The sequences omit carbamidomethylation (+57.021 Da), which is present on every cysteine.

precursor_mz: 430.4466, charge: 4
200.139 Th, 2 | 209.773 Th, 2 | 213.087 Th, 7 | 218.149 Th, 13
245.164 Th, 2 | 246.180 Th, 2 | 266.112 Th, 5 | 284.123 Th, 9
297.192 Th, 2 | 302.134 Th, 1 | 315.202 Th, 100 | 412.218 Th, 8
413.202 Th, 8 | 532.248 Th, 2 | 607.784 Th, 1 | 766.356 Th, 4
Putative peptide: GSVM[Oxidation]NPVDHPHGGGEGR
Reliability: 0.60
Precursor neutral mass: 1717.757 Da
Ion assignments: 532.25 y6 | 607.78 y12++ | 766.36 y8

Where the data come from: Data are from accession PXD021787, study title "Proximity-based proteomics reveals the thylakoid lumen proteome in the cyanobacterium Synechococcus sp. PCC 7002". The study's record names Synechococcus sp. and Picosynechococcus sp. PCC 7002. Cleavage enzyme: trypsin. Data acquired on Q Exactive HF-X. The peak lists were processed by MaxQuant, which moves fragments of known charge to their 1+ m/z.